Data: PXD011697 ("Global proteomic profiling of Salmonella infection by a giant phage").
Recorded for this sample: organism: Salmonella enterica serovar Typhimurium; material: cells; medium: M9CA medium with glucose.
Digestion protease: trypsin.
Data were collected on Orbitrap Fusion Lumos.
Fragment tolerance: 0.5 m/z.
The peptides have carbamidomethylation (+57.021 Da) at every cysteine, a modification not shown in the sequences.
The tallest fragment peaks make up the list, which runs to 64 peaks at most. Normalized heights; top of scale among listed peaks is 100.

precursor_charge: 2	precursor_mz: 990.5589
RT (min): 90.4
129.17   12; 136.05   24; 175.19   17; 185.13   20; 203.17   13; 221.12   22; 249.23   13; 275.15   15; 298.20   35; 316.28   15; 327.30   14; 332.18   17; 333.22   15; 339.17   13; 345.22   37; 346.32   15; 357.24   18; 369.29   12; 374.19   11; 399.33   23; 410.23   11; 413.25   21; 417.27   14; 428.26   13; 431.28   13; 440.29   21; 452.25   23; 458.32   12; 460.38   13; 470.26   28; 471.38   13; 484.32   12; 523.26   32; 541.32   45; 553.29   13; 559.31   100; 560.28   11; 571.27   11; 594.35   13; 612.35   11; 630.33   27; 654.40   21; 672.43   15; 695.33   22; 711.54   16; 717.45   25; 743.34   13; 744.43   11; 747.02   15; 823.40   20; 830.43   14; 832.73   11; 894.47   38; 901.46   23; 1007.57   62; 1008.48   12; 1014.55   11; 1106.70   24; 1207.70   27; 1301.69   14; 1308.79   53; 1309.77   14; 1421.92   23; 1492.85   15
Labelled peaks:
mz,ion
374.19,y4
431.28,y5
594.35,y6
695.33,y7
823.40,y8
894.47,y9
1007.57,y10
1106.70,y11
1207.70,y12
1308.79,y13
1421.92,y14
711.54,y14++
1492.85,y15
747.02,y15++
203.17,b2
316.28,b3
417.27,b4
559.31,b6
672.43,b7
357.24,y4-NH3
413.25,y5-H2O
185.13,b2-H2O
298.20,b3-H2O
399.33,b4-H2O
470.26,b5-H2O
541.32,b6-H2O
654.40,b7-H2O
460.38,a5
175.19,y1 or a2
136.05,imm Y
560.28,b6 isotope
1008.48,y10 isotope
1309.77,y13 isotope
Possible peptides:
1. TTLTAAITTVLAKTYGGAAR | confident
Mods: none
Chemical formula: C87H150N24O28
Calculated mass: 1979.1051 Da
Precursor error: -1.0 ppm
Observed mass: 1979.103 Da